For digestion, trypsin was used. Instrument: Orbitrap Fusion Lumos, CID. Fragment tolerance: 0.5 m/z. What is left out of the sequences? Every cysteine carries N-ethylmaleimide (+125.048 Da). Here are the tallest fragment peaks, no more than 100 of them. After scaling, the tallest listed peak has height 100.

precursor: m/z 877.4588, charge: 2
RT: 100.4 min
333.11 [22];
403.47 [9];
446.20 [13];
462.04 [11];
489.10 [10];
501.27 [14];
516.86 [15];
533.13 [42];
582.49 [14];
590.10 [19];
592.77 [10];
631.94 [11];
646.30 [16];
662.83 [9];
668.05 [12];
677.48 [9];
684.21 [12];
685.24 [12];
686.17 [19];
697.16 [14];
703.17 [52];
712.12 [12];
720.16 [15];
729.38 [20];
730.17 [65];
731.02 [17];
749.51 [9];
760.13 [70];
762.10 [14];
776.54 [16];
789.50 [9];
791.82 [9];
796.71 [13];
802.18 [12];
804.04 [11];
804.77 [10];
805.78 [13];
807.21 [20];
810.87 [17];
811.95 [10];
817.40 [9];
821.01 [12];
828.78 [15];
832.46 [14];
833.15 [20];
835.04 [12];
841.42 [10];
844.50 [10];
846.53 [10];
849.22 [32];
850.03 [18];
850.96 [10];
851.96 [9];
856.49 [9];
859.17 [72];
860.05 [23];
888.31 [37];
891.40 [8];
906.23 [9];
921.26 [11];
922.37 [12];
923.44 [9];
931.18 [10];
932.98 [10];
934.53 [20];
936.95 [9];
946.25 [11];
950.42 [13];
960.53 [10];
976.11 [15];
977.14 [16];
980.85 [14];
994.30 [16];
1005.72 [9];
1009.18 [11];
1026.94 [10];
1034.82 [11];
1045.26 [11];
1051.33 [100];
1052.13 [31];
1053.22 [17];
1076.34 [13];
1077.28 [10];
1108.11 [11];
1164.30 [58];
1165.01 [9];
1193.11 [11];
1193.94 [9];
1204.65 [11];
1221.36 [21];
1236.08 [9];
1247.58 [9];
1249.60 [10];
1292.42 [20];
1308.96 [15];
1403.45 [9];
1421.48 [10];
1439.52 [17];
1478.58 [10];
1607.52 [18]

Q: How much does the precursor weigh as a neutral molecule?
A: From (m/z − 1.00728) × 2 we get 1752.903 Da.

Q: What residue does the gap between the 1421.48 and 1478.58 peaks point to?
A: With a residue mass of 57.02, glycine (G) matches the gap of 57.10.

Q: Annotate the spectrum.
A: y3 = 333.11, y4 = 446.20, y5 = 533.13, y6 = 646.30, y8 = 760.13, y9 = 888.31, y10 = 1051.33, y11 = 1164.30, y12 = 1292.42, y13 = 1439.52, y13 2+ = 720.16, b4 = 462.04, b5 = 590.10, b8 = 994.30, b11 = 1221.36, b13 = 1421.48, b14 = 1478.58, b15 = 1607.52, b7-NH3 = 849.22, b13-H2O = 1403.45, b6-NH3 or y7-NH3 = 686.17, y7 or b6 = 703.17, b7-NH3 isotope = 850.03, y10 isotope = 1052.13

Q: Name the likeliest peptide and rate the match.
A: SNLFQLYQGGISLGEK - firm